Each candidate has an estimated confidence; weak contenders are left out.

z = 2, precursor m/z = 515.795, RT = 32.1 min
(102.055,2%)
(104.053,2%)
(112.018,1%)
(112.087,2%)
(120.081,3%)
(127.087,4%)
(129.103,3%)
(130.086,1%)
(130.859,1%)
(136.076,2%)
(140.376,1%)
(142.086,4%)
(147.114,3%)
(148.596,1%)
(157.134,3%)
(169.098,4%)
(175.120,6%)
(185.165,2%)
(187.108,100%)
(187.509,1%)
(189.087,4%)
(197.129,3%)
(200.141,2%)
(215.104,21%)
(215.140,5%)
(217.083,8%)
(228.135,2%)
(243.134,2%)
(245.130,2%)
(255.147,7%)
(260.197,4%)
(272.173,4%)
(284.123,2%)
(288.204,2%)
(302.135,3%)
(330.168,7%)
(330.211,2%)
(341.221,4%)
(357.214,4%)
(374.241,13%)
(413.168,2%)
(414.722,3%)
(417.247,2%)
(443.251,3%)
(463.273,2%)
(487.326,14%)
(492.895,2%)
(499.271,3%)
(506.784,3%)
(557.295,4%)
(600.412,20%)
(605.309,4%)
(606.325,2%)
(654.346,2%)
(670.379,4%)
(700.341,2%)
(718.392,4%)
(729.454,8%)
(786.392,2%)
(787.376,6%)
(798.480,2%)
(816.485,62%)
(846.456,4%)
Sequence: DVSELINLK, probability 99%
Elemental formula: C45H79N11O16; Monoisotopic mass: 1029.5706 Da; Intensity explained: 75%; Bonds covered: 7 of 8; From protein: HTH-type transcriptional regulatory protein TyrR (SAMN02745219_03249, A0A1M6LVB2); Precursor neutral mass: 1029.575 Da
Peaks accounted for:
y1 147.114
y2 260.197
y3 374.241
y4 487.326
y5 600.412
y6 729.454
y7 816.485
b2 215.104
b3 302.135
y1-H2O 129.103
y1-NH3 130.086
y3-NH3 357.214
y7-H2O 798.480
b3-H2O 284.123
b4-H2O 413.168
a2 187.108
precursor-H2O(2+) 506.784
int(SE-CO) 189.087
int(IN-CO) 200.141
int(EL-CO) 215.140
int(SE) 217.083
int(IN) 228.135
int(EL) 243.134
int(SEL) 330.168
int(LIN) 341.221
int(SELI) 443.251
immonium E 102.055

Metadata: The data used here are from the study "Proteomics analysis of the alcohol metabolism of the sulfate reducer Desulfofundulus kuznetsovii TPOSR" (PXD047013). Species sampled: Desulfofundulus sp. TPOSR. Enzyme: trypsin. Mass spectrometer: Orbitrap Exploris 480. Fragmentation method: HCD.